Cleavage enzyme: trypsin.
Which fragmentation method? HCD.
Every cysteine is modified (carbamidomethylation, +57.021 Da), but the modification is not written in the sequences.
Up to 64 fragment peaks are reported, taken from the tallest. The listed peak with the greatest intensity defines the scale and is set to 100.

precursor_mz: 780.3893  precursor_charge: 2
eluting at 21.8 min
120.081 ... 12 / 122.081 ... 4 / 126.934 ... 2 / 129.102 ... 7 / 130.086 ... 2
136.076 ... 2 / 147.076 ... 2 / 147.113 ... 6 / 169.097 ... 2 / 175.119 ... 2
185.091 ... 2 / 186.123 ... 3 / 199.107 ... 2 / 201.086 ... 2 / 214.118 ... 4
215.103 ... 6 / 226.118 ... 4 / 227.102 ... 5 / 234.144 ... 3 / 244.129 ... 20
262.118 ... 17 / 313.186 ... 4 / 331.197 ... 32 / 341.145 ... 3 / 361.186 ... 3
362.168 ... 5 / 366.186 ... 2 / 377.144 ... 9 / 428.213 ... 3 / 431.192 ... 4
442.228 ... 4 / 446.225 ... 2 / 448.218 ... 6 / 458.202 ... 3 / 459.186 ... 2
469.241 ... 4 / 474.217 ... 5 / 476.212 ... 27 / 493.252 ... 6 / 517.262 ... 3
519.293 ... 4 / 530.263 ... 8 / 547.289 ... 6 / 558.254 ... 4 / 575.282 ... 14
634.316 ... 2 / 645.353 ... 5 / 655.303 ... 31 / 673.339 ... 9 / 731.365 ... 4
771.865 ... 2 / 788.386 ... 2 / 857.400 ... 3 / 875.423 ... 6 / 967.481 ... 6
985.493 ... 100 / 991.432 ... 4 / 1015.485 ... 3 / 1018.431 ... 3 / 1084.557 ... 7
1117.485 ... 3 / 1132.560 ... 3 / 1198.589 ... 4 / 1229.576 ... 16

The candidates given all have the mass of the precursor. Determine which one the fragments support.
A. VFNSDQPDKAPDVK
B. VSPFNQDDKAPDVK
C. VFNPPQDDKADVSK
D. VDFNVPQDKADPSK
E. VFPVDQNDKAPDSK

Option D: VDFNVPQDKADPSK. Matched fragment ions of the b and y series: 3 for A, 2 for B, 3 for C, 16 for D and 5 for E.

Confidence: very high, 99%
Fragment matches: 120.081 = immonium F; 129.102 = y(1)-H2O; 130.086 = y(1)-NH3; 147.113 = y(1); 185.091 = int. PS; 186.123 = int. NV-CO; 214.118 = int. NV; 215.103 = b(2); 226.118 = int. PQ; 234.144 = y(2); 244.129 = int. DK; 262.118 = int. FN; 313.186 = y(3)-H2O; 331.197 = y(3); 341.145 = int. PQD; 361.186 = int. FNV; 362.168 = b(3); 377.144 = int. DFN; 428.213 = y(4)-H2O; 446.225 = y(4); 448.218 = a(4); 458.202 = b(4)-H2O; 459.186 = b(4)-NH3; 469.241 = int. PQDK; 476.212 = b(4); 493.252 = y(9)^2+; 517.262 = y(5); 547.289 = a(5); 558.254 = b(5)-NH3; 575.282 = b(5); 645.353 = y(6); 655.303 = b(6)-NH3; 673.339 = y(12)^2+; 771.865 = parent-NH3^2+; 967.481 = y(9)-H2O; 985.493 = y(9); 1084.557 = y(10); 1198.589 = y(11); 1229.576 = b(11)